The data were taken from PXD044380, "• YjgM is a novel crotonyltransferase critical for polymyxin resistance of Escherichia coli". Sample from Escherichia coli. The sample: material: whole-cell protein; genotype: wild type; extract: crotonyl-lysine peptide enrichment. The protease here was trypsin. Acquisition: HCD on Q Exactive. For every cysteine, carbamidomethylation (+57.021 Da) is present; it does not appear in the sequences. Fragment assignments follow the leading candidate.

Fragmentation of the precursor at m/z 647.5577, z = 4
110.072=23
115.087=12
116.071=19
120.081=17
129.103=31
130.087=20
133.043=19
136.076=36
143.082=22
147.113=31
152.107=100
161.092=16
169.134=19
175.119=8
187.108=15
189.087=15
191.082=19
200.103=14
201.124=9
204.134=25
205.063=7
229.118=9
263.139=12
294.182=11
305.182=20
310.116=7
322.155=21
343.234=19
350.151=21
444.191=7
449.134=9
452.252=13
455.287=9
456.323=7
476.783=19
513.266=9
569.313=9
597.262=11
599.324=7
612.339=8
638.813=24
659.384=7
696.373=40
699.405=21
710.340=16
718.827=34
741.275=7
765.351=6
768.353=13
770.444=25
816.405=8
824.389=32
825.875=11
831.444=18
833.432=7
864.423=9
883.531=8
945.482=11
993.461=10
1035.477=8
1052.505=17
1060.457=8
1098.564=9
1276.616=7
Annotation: 147.11 (y1 +K) | 204.13 (y2 +G) | 305.18 (y3 +T) | 452.25 (y4 +F) | 599.32 (y5 +F) | 696.37 (y6 +P) | 833.43 (y7 +H) | 993.46 (y8 +C) | 1276.62 (y10 +SK(+68.03)) | 638.81 (y10++) | 718.83 (y11++ +C) | 825.88 (y13++ +DV) | 189.09 (b2 +ST) | 597.26 (b6) | 824.39 (b8 +LN) | 1052.51 (b10 +LD) | 129.10 (y1-H2O) | 130.09 (y1-NH3) | 187.11 (y2-NH3) | 816.41 (y7-NH3) | 1035.48 (b10-NH3) | 161.09 (a2) | 201.12 (int(TV)) | 229.12 (int(DL)) | 310.12 (int(GHD)) | 444.19 (int(CSK(+68.03))) | 110.07 (Imm-H) | 120.08 (Imm-F) | 133.04 (Imm-C(cam))
Top candidate: STVGHDLNLDVCSK(+68.03)CHPFFTGK - 99%
Mods: crotonylation on K14
Theoretical neutral mass: 2586.1995 Da
Bond coverage: 15 of 21
Protein: Large ribosomal subunit protein bL31 (rpmE, P0A7N0)
Species: Escherichia coli
Precursor neutral mass: 2586.202 Da
Stretches of unproven order: S1-T2, V3-D6, L7-N8, S13-K14